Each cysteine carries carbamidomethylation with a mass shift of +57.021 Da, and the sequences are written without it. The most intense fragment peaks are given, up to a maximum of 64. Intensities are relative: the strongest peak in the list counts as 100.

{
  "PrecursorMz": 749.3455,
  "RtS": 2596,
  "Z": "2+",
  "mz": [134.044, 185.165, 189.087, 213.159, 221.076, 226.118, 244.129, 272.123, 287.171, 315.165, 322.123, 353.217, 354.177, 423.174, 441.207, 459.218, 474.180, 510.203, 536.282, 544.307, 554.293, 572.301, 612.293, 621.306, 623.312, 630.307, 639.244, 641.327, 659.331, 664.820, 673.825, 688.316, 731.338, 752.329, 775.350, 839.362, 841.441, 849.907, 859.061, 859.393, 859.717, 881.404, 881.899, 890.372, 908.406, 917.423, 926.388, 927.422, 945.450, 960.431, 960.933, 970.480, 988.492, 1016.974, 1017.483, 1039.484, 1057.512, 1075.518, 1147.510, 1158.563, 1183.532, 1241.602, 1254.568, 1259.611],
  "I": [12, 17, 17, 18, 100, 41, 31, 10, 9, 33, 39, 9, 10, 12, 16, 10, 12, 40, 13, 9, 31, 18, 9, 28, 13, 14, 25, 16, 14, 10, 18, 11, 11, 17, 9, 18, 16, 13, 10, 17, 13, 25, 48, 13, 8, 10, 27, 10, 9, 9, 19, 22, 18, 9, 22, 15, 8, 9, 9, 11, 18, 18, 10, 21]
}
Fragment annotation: 221.076 (y2), 226.118 (b3-H2O), 510.203 (y5), 322.123 (y3), 315.165 (b4), 554.293 (b7-H2O), 244.129 (b3), 926.388 (y9), 639.244 (y6), 970.480 (b11-H2O), 1259.611 (b14-H2O), 988.492 (b11), 1183.532 (y12), 839.362 (y8), 572.301 (b7), 189.087 (internal-ST), 752.329 (y7), 441.207 (b6-H2O), 841.441 (b10-H2O), 641.327 (b8-H2O), 1039.484 (y10), 659.331 (b8), 423.174 (y4), 134.044 (y1), 1158.563 (b13-H2O), 354.177 (b5-H2O), 459.218 (b6), 1254.568 (y13), 544.307 (a7), 1075.518 (b12), 287.171 (a4), 1057.512 (b12-H2O)
Plausible peptides:
  GSVAGSLSSLESTTSD (confidence 0.99)
PTMs: none
Elemental formula: C59H100N16O29
Precursor mass error: -5.2 ppm
Explained intensity: 60%
Protein: Cadherin-8 (CDH8, P55286)
Position in protein: 753-768
Taxon: Homo sapiens

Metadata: The sample derives from Homo sapiens. Spectra were acquired by HCD fragmentation.